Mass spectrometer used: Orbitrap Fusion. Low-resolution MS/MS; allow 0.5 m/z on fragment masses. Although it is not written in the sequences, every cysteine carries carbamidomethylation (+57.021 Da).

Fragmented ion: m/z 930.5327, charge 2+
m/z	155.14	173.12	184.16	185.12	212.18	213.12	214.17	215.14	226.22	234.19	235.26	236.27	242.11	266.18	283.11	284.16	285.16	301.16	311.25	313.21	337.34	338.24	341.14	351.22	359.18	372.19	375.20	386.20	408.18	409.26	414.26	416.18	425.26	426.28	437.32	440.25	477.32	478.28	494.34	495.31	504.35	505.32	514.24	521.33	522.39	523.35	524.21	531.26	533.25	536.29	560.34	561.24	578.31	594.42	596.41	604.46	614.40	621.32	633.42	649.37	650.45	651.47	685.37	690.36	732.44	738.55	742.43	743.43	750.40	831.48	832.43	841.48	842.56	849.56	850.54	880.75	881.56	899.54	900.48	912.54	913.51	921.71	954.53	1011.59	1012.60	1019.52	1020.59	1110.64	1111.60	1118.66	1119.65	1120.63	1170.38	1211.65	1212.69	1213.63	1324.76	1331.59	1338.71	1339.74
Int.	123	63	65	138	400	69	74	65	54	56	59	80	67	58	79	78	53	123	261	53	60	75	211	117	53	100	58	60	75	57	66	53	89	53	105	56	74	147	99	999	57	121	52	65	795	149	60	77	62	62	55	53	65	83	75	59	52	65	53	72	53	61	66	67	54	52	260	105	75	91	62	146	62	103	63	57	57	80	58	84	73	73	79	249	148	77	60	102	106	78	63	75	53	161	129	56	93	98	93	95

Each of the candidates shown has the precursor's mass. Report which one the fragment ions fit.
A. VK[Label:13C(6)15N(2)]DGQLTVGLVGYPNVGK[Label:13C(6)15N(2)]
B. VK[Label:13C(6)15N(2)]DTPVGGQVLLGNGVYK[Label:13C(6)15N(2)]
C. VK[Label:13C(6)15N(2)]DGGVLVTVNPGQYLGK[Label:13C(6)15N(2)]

It's A: VK[Label:13C(6)15N(2)]DGQLTVGLVGYPNVGK[Label:13C(6)15N(2)]. Matched b and y ions: 25 for A, 7 for B and 8 for C.

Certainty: 0.99
Identified fragments: y5 522.39, y2 212.18, y3 311.25, y7 742.43, y10 1011.59, y12 1211.65, y5 13C 523.35, y10 13C 1012.60, y8 841.48, y12 13C 1212.69, y1 155.14, y5-NH3 505.32, b3 351.22, y7 13C 743.43, b8 849.56, y11 1110.64, b13 13C 1339.74, b13 1338.71, y13 1324.76, b8-H2O 831.48, y4 425.26, b2 236.27, y9 954.53, b11 1118.66, b10 1019.52, b7 750.40, b6 649.37, y6 685.37, a6 621.32, b11 13C 1119.65, b8 13C 850.54, b5 536.29, y8 13C 842.56, b10 13C 1020.59, y5-H2O 504.35, b7-H2O 732.44